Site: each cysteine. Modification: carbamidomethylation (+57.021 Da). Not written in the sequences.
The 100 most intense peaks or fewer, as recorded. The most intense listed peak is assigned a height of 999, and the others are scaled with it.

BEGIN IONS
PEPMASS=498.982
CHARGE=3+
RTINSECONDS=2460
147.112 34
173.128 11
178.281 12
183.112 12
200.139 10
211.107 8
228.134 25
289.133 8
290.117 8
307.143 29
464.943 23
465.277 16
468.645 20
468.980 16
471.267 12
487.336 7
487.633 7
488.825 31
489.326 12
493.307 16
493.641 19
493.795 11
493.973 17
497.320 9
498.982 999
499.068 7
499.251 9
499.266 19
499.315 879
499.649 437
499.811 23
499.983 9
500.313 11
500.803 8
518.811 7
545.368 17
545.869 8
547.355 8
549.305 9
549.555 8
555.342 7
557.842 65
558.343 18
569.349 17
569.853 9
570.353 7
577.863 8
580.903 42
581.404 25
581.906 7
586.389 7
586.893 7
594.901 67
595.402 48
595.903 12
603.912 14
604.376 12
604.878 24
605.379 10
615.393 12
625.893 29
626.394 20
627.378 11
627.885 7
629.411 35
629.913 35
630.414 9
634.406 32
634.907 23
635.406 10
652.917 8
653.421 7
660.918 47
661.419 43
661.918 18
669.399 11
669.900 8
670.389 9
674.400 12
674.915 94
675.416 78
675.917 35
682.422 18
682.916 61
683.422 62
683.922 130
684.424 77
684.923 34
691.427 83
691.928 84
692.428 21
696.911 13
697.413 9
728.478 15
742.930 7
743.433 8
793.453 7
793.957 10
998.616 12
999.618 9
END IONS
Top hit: LNIRPLLRLVCK
Confidence: 99%
Alternative assignments: none found
PTMs: only the fixed ones
Elemental formula: C67H123N21O15S
Intensity explained: 46%
Cleavages seen: 8 of 11
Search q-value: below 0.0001
Measured neutral mass: 1493.924 Da
Peak identities: 498.982 -> prec+++, 674.915 -> b11++, 691.928 -> y11++ iso1, 691.427 -> y11++, 675.416 -> b11++ iso1, 594.901 -> b10++, 683.422 -> y11-NH3++ iso1, 682.916 -> y11-NH3++, 595.402 -> b10++ iso1, 675.917 -> b11++ iso2, 147.112 -> y1, 634.406 -> y10++, 488.825 -> b8++, 307.143 -> y2, 625.893 -> y10-NH3++, 228.134 -> b2, 634.907 -> y10++ iso1, 692.428 -> y11++ iso2, 626.394 -> y10-NH3++ iso1, 493.641 -> prec-NH3+++ iso1, 493.973 -> prec-NH3+++ iso2, 545.368 -> b9++, 569.349 -> y9-NH3++, 493.307 -> prec-NH3+++, 489.326 -> b8++ iso1, 998.616 -> y8, 595.903 -> b10++ iso2, 635.406 -> y10++ iso2, 200.139 -> a2, 999.618 -> y8 iso1, 569.853 -> y9-NH3++ iso1, 497.320 -> b4, 289.133 -> y2-H2O, 577.863 -> y9++, 290.117 -> y2-NH3, 211.107 -> b2-NH3, 545.869 -> b9++ iso1, 586.389 -> b10-NH3++, 586.893 -> b10-NH3++ iso1, 570.353 -> y9-NH3++ iso2

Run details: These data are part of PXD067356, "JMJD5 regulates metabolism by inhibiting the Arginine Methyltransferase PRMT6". The study's record names Homo sapiens and Mus musculus. Proteolysis: trypsin. Setup: Orbitrap Fusion Lumos, HCD.